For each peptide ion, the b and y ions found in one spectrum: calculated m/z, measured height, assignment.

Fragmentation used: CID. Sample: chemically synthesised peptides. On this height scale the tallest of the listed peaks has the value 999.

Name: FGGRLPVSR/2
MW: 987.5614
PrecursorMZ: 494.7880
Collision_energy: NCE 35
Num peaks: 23
175.119 290 y1
205.097 81 b2
262.119 120 b3
262.151 120 y2
266.156 9 b5^2
286.182 37 y5^2
314.682 41 b6^2
361.219 55 y3
364.216 84 b7^2
364.232 84 y6^2
392.743 54 y7^2
407.732 88 b8^2
418.220 440 b4
421.254 86 y8^2
458.272 999 y4
531.304 216 b5
571.356 705 y5
628.357 38 b6
727.425 529 b7
727.457 529 y6
784.479 56 y7
814.457 443 b8
841.500 141 y8

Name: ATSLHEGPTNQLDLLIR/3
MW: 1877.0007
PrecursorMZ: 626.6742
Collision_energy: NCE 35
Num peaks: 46
175.119 4 y1
201.147 40 y3^2
257.689 4 y4^2
260.124 11 b3
288.203 196 y2
315.203 5 y5^2
320.158 6 b6^2
371.745 21 y6^2
373.208 20 b4
397.196 13 b8^2
401.287 302 y3
435.774 62 y7^2
447.719 35 b9^2
492.795 165 y8^2
504.741 129 b10^2
510.267 69 b5
514.371 669 y4
543.319 22 y9^2
568.770 999 b11^2
591.846 93 y10^2
620.356 15 y11^2
629.398 79 y5
639.310 119 b6
682.826 370 b13^2
684.878 57 y12^2
696.331 251 b7
739.368 251 b14^2
742.482 843 y6
753.407 79 y13^2
793.384 26 b8
795.910 252 b15^2
809.949 36 y14^2
852.452 190 b16^2
853.465 664 y15^2
870.541 203 y7
894.432 146 b9
984.584 49 y8
1008.474 89 b10
1085.631 9 y9
1136.533 38 b11
1182.684 1 y10
1239.706 3 y11
1249.617 3 b12
1364.644 1 b13
1368.748 1 y12
1477.728 1 b14

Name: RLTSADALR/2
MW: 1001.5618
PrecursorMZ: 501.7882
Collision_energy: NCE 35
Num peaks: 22
175.119 182 y1
229.640 7 b4^2
265.158 1 b5^2
270.192 11 b2
273.156 1 y5^2
288.203 18 y2
322.672 3 b6^2
358.190 9 b7^2
359.240 951 y3
367.196 2 y7^2
371.240 13 b3
414.732 6 b8^2
458.272 19 b4
474.267 29 y4
529.309 33 b5
545.304 15 y5
632.336 34 y6
644.336 999 b6
715.373 192 b7
733.384 99 y7
828.457 200 b8
846.468 114 y8

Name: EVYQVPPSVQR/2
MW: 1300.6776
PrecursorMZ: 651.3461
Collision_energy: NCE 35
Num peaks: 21
229.118 7 b2
303.178 11 y2
342.195 7 y6^2
392.182 11 b3
402.246 11 y3
455.759 12 y8^2
489.278 5 y4
520.240 57 b4
537.291 78 y9^2
586.331 28 y5
619.309 475 b5
683.383 999 y6
716.361 12 b6
782.452 81 y7
813.414 1 b7
900.446 5 b8
910.510 29 y8
999.515 6 b9
1073.574 9 y9
1127.573 8 b10
1172.642 1 y10

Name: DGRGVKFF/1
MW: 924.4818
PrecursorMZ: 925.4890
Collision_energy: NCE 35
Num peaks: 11
313.155 4 y2
329.157 19 b3
386.178 5 b4
441.250 16 y3
485.247 11 b5
540.318 4 y4
597.340 24 y5
613.342 41 b6
753.441 27 y6
760.410 55 b7
810.462 999 y7

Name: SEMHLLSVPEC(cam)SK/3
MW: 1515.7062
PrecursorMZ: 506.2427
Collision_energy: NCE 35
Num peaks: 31
147.113 1 y1
217.082 13 b2
234.145 2 y2
243.094 1 b4^2
262.113 1 y4^2
310.639 929 y5^2
348.122 2 b3
356.178 38 b6^2
360.173 40 y6^2
394.175 17 y3
399.694 21 b7^2
403.689 16 y7^2
449.229 363 b8^2
460.231 6 y8^2
485.181 11 b4
497.755 36 b9^2
523.218 39 y4
562.276 2 b10^2
585.303 2 y10^2
598.265 4 b5
620.271 999 y5
642.292 11 b11^2
650.823 88 y11^2
685.808 6 b12^2
711.349 37 b6
715.344 1 y12^2
719.339 19 y6
798.381 62 b7
806.371 45 y7
897.450 213 b8
994.503 1 b9

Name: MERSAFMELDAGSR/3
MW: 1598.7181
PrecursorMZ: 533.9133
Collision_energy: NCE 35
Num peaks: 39
175.119 40 y1
195.608 9 y4^2
209.099 8 b3^2
253.122 21 y5^2
261.090 58 b2
262.151 64 y2
288.134 28 b5^2
309.664 55 y6^2
319.172 313 y3
361.668 30 b6^2
374.185 57 y7^2
390.210 292 y4
417.191 51 b3
427.188 197 b7^2
439.705 97 y8^2
491.710 287 b8^2
504.223 93 b4
505.237 999 y5
513.240 156 y9^2
548.252 307 b9^2
548.758 307 y10^2
575.261 60 b5
592.274 32 y11^2
605.765 384 b10^2
618.321 318 y6
641.284 262 b11^2
669.794 115 b12^2
670.325 163 y12^2
713.310 54 b13^2
722.329 158 b6
734.846 31 y13^2
747.363 155 y7
853.370 87 b7
878.404 20 y8
982.412 108 b8
1025.472 1 y9
1095.496 2 b9
1096.509 7 y10
1210.523 1 b10

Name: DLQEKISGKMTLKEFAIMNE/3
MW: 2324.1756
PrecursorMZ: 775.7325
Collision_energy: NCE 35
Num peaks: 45
229.118 10 b2
262.103 63 y2
357.177 10 b3
364.203 1 b6^2
393.144 75 y3
407.719 2 b7^2
436.230 9 b8^2
486.219 21 b4
491.239 8 y8^2
500.277 31 b9^2
506.228 11 y4
577.265 24 y5
598.305 10 y10^2
614.314 24 b5
616.321 20 b11^2
663.825 33 y11^2
724.333 17 y6
727.398 446 b6
727.873 83 y12^2
736.911 88 b13^2
756.383 91 y13^2
799.899 27 y14^2
801.432 43 b14^2
814.430 31 b7
853.376 33 y7
856.442 38 y15^2
871.452 23 b8
874.966 88 b15^2
910.485 250 b16^2
920.489 53 y16^2
967.027 859 b17^2
981.471 34 y8
985.010 98 y17^2
1032.547 999 b18^2
1049.040 54 y18^2
1089.568 251 b19^2
1094.555 12 y9
1105.582 19 y19^2
1130.587 9 b10
1195.603 21 y10
1231.635 7 b11
1326.643 7 y11
1344.719 21 b12
1454.738 2 y12
1711.876 1 y15

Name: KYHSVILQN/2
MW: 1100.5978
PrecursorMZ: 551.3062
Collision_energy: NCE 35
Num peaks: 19
261.119 94 y2
292.166 41 b2
308.166 4 b5^2
364.708 10 b6^2
374.203 136 y3
421.250 90 b7^2
429.224 160 b3
485.279 999 b8^2
487.259 181 y8^2
487.287 181 y4
516.257 56 b4
586.356 25 y5
615.325 215 b5
673.388 88 y6
728.409 316 b6
810.447 58 y7
841.493 321 b7
969.552 166 b8
973.510 56 y8

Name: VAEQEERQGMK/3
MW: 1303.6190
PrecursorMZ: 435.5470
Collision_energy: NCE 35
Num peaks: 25
147.113 5 y1
171.113 115 b2
278.153 2 y2
300.155 11 b3
310.171 10 y5^2
335.175 7 y3
374.692 96 y6^2
421.704 12 b7^2
428.214 9 b4
439.213 1 y7^2
463.233 4 y4
485.733 9 b8^2
503.243 158 y8^2
514.244 11 b9^2
557.257 16 b5
567.764 999 y9^2
579.764 11 b10^2
603.283 799 y10^2
619.334 5 y5
686.299 2 b6
748.377 2 y6
842.400 1 b7
877.420 2 y7
970.459 1 b8
1027.480 1 b9

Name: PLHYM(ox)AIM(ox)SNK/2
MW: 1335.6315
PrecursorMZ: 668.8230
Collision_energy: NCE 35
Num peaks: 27
211.144 8 b2
261.156 28 y2
329.655 4 b5^2
340.176 4 y6^2
348.188 160 y3
348.203 160 b3
365.173 7 b6^2
421.715 7 b7^2
495.223 134 y4
495.225 134 y8^2
495.233 134 b8^2
511.266 64 b4
563.755 999 y9^2
595.770 28 b10^2
608.307 54 y5
620.297 109 y10^2
658.302 52 b5
679.344 86 y6
729.339 57 b6
826.380 130 y7
842.423 152 b7
989.443 392 y8
989.458 392 b8
1076.490 27 b9
1126.502 90 y9
1190.533 50 b10
1239.586 3 y10

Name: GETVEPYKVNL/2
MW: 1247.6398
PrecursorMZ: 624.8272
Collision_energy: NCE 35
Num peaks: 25
187.071 19 b2
246.145 116 y2
288.119 53 b3
318.689 2 y5^2
345.213 49 y3
367.216 3 y6^2
387.187 84 b4
431.737 15 y7^2
473.308 57 y4
481.271 25 y8^2
502.258 20 b9^2
516.230 241 b5
531.795 75 y9^2
559.280 999 b10^2
596.316 45 y10^2
613.283 18 b6
636.372 11 y5
733.424 852 y6
776.346 45 b7
862.467 423 y7
904.441 97 b8
961.535 62 y8
1003.509 313 b9
1062.583 21 y9
1117.552 50 b10

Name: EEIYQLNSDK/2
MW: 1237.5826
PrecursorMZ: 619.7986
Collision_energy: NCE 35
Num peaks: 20
259.092 126 b2
262.140 41 y2
288.653 1 y5^2
349.172 260 y3
372.177 83 b3
434.214 236 y7^2
463.215 841 y4
490.756 387 y8^2
535.240 63 b4
555.277 22 y9^2
576.299 937 y5
663.298 46 b5
704.357 905 y6
776.383 87 b6
867.421 999 y7
890.425 35 b7
977.457 10 b8
980.505 280 y8
1092.484 22 b9
1109.547 30 y9